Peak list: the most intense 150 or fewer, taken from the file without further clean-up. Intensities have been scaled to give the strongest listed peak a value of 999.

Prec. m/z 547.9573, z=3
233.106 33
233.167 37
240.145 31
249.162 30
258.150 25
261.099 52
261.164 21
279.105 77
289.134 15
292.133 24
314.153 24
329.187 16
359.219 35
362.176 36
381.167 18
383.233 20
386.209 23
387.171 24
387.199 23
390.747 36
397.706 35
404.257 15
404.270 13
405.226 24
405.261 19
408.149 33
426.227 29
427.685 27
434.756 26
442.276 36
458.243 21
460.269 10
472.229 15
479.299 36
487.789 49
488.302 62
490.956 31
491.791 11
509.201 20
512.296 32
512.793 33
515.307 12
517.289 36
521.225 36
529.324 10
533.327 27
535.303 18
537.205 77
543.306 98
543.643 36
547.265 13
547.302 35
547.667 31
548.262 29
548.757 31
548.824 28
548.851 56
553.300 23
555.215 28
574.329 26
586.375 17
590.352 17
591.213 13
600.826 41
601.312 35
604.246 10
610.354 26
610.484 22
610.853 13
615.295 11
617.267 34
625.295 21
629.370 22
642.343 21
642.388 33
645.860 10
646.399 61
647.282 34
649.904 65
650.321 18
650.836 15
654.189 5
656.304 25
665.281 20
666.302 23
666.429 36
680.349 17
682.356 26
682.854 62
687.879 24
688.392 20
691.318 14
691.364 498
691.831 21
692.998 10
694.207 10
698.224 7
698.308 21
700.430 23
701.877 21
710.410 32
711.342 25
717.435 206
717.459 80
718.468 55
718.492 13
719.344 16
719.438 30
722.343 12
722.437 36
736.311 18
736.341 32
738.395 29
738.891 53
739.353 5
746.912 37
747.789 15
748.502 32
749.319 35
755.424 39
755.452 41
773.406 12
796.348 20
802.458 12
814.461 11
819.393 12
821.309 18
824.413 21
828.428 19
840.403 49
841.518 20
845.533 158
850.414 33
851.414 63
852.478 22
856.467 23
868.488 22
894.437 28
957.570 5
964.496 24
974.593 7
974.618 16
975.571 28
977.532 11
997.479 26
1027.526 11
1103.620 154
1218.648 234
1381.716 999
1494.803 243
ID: FIYDEEKALEKTR, almost certain
Molecular formula: C74H116N18O24; Precursor mass error: +5.5 ppm; Matched intensity: 50%; Backbone bonds with an ion: 9 of 12; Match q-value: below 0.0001; Residues the ladder does not order: L9-E10, K11-R13
What each peak is: 1381.716 y11, 691.364 y11^2+, 1494.803 y12, 1218.648 y10, 717.435 y6, 845.533 y7, 1103.620 y9, 543.306 y9-H2O^2+, 682.854 y11-NH3^2+, 646.399 y5, 738.891 y12-H2O^2+, 487.789 y8^2+, 600.826 y10-H2O^2+, 233.167 a2, 442.276 internal EKAL, 359.219 y6^2+, 601.312 y10-NH3^2+, 408.149 internal YDE, 682.356 y11-H2O^2+, 258.150 y4-H2O^2+, 629.370 y5-NH3, 261.164 b2, 329.187 internal EKA, 404.270 y3, 515.307 y4-H2O

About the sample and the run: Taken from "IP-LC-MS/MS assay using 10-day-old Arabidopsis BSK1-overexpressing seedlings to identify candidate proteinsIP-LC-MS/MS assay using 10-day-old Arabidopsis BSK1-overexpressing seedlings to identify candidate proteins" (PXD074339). Organism(s): Arabidopsis thaliana. Recorded for this sample: material: seedlings; time: 10 days; extract: anti-GFP immunoprecipitation. For digestion, trypsin was used. Precursors were fragmented using CID; instrument: timsTOF Pro.